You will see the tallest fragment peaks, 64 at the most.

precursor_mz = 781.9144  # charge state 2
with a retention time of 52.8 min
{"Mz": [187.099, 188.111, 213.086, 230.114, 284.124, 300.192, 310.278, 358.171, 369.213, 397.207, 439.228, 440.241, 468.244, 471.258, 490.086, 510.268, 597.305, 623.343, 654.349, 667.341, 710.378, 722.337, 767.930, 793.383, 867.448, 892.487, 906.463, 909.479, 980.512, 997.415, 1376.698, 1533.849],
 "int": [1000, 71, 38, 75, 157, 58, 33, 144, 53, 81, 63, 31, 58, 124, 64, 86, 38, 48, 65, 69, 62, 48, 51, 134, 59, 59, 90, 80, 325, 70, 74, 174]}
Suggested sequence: TQQLPAAAQAPDALPA (prob. 99%)
Elemental formula: C68H111N19O23 | Monoisotopic mass: 1561.8100 Da | Mass error: +2.7 ppm | Matched intensity: 44% | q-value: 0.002 | Protein match: NEDD4-like E3 ubiquitin-protein ligase WWP2 (WWP2, O00308) | Location: 289-304 | Neutral mass: 1561.814 Da
Peak assignments: {"y3": 300.192, "y7": 654.349, "b2": 230.114, "b3": 358.171, "b4": 471.258, "b7": 710.378, "b9": 909.479, "b10": 980.512, "b14": 1376.698, "y5-H2O": 468.244, "y10-H2O": 906.463, "b2-NH3": 213.086, "int APD": 284.124, "int PDAL": 397.207, "int PAAAQ": 439.228, "int PAAAQA": 510.268}

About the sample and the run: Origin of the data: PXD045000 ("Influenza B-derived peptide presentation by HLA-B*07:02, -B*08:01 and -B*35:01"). Derived from Homo sapiens. Experimental condition: strain: C1R.B*07:02; material: B-lymphoblastoid cells; genotype: transfected with HLA-B*07:02; treatment: uninfected; extract: HLA class I peptides immunopurified with W6/32 antibody; fraction: pool 4. Prep note: protease digestion skipped. Acquisition was done on Q Exactive.